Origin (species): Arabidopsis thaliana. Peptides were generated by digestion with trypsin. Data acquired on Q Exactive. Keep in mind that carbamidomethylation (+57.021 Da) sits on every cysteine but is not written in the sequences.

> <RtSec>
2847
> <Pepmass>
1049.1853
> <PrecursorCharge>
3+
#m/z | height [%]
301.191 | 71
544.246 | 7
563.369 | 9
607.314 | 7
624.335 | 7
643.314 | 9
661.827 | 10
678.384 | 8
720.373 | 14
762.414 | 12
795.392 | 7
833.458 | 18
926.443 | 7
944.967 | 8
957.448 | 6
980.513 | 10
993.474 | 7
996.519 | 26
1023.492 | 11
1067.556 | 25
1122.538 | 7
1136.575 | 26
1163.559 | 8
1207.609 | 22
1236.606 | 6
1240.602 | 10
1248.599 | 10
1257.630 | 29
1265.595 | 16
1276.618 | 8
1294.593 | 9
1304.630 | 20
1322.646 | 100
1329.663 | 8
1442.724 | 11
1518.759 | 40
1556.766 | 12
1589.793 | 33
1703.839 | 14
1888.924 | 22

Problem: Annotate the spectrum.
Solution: 301.19 = y3 +PGK | 762.41 = y7 | 833.46 = y8 +A | 996.52 = y9 +Y | 1067.56 = y10 +A | 1257.63 = y11 +W(+3.99) | 1442.72 = y13 +NA | 1556.77 = y14 +N | 624.34 = b6 | 1023.49 = b9 +FDH | 1136.58 = b10 +I | 1207.61 = b11 +A | 1322.65 = b12 +D | 661.83 = b12 2+ | 1518.76 = b14 +PV | 1589.79 = b15 +A | 795.39 = b15 2+ | 1703.84 = b16 +N | 1888.92 = b18 +NA | 944.97 = b18 2+ | 1240.60 = y11-NH3 | 607.31 = b6-NH3 | 1304.63 = b12-H2O

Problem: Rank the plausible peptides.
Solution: GPIENLFDHIADPVANNAW(+3.99)AYATNFVPGK, 0.90